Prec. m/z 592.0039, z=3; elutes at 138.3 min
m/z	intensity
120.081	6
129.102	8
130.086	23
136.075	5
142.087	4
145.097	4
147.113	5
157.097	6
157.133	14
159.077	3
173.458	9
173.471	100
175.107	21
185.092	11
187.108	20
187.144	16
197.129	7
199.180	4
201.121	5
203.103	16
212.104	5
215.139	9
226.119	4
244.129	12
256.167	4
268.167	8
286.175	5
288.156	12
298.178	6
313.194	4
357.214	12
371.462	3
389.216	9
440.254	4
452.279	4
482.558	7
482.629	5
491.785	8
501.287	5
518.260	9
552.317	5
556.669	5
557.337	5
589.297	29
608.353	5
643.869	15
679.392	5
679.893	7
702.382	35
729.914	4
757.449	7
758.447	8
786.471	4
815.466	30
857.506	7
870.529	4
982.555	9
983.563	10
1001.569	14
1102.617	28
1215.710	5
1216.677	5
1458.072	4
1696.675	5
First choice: TTLTAAITK[+58.0055]ILAEGGGAK (75%)
Neutral mass: 1772.990 Da
Ions assigned:
120.081	6	unassigned
129.102	8	y1-H2O
130.086	23	y1-NH3
136.075	5	unassigned
142.087	4	unassigned
145.097	4	unassigned
147.113	5	y1
157.097	6	unassigned
157.133	14	unassigned
159.077	3	unassigned
173.458	9	unassigned
173.471	100	unassigned
175.107	21	a2
185.092	11	b2-H2O
187.108	20	unassigned
187.144	16	internal-TL-CO
197.129	7	internal-TL-H2O
199.180	4	unassigned
201.121	5	y2-NH3
203.103	16	b2
212.104	5	unassigned
215.139	9	internal-TL
226.119	4	internal-TAA-H2O
244.129	12	internal-TAA
256.167	4	internal-AAI
268.167	8	internal-LTA-H2O
286.175	5	internal-LTA
288.156	12	internal-TK[+58.0055]
298.178	6	b3-H2O
313.194	4	unassigned
357.214	12	internal-LTAA
371.462	3	unassigned
389.216	9	y5
440.254	4	unassigned
452.279	4	unassigned
482.558	7	unassigned
482.629	5	unassigned
491.785	8	unassigned
501.287	5	y10++
518.260	9	y6
552.317	5	unassigned
556.669	5	unassigned
557.337	5	unassigned
589.297	29	y7
608.353	5	y12++
643.869	15	y13++
679.392	5	y14++
679.893	7	y14++ isotope
702.382	35	y8
729.914	4	y15++
757.449	7	unassigned
758.447	8	unassigned
786.471	4	unassigned
815.466	30	y9
857.506	7	unassigned
870.529	4	unassigned
982.555	9	unassigned
983.563	10	y10-H2O
1001.569	14	y10
1102.617	28	y11
1215.710	5	y12
1216.677	5	unassigned
1458.072	4	unassigned
1696.675	5	unassigned

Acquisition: The biological source of the sample is Homo sapiens. The sample: material: immortalized podocytes, streptavidin pulldown. Proteolysis was carried out with trypsin. Which instrument? Orbitrap Fusion.